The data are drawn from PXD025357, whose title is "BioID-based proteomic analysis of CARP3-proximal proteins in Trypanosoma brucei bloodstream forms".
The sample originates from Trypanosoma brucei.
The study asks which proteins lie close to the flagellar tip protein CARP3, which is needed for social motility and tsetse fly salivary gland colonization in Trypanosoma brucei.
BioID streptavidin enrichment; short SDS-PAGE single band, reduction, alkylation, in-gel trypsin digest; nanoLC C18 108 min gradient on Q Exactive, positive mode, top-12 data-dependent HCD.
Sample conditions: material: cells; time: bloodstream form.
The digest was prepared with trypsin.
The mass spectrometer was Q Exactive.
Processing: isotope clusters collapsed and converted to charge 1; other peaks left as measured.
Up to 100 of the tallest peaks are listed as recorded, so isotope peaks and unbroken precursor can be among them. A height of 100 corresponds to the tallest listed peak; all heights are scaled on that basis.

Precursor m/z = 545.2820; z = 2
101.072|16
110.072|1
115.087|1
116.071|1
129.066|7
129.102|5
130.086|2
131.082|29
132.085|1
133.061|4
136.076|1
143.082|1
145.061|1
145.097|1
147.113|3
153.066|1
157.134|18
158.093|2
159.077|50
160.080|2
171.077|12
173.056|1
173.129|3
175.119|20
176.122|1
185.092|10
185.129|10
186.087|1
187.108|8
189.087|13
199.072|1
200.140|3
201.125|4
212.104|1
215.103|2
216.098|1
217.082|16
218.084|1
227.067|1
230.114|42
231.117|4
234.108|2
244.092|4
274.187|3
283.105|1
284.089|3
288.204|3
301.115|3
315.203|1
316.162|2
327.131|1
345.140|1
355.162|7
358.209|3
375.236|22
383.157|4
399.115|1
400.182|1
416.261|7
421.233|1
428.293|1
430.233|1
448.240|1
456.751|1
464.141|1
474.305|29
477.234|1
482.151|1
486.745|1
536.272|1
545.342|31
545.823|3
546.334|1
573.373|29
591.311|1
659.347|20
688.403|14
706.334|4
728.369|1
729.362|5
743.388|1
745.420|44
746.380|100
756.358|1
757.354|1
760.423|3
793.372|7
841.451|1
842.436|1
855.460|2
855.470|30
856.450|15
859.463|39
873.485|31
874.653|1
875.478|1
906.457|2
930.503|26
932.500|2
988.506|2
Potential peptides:
1. TDQGDVVTVR (almost certain, 99%)
Modifications: none
Calculated mass: 1088.5462 Da
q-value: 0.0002
Organism: Trypanosoma brucei
Order taken from the database: none
What each peak is: 745.420 y7, 873.485 y8, 855.470 y8-H2O, 474.305 y4, 573.373 y5, 375.236 y3, 175.119 y1, 217.082 b2, 101.072 imm. Q, 856.450 y8-NH3, 688.403 y6, 189.087 a2, 301.115 int(DQG), 358.209 y3-NH3, 274.187 y2, 158.093 y1-NH3, 988.506 y9, 345.140 b3, 327.131 b3-H2O, 199.072 b2-H2O, 218.084 b2 isotope, 176.122 y1 isotope, 536.272 precursor-H2O++, 400.182 int(QGDV)